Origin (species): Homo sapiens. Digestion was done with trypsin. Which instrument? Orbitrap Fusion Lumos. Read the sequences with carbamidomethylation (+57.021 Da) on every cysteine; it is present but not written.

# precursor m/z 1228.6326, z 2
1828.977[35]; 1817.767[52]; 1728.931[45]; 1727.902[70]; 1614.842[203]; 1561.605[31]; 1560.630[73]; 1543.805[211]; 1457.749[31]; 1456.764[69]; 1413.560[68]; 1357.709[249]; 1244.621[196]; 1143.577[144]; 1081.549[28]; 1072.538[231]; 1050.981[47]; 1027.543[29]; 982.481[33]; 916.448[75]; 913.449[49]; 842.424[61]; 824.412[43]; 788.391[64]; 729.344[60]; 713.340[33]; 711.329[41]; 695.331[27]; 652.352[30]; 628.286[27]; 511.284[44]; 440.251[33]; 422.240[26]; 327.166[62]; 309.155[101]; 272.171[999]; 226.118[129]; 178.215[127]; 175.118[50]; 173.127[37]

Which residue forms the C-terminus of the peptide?
The residue is arginine (R).

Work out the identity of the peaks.
173.127 → a2+
175.118 → y1+
226.118 → int PQ
272.171 → y2+
309.155 → int PQT-H2O
327.166 → int PQT
440.251 → int PQTL
511.284 → int PQTLA
628.286 → b6+
711.329 → b7-H2O+
729.344 → b7+
788.391 → y7+
824.412 → b8-H2O+
842.424 → b8+
913.449 → b9+
916.448 → y8+
982.481 → b10-H2O+
1027.543 → y20++
1072.538 → y10+
1081.549 → b11-H2O+
1143.577 → y11+
1244.621 → y12+
1357.709 → y13+
1456.764 → y14+
1543.805 → y15+
1614.842 → y16+
1727.902 → y17+
1828.977 → y18+

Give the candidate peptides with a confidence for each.
SISDPQTLASVLTAGVQSSLNDPR - high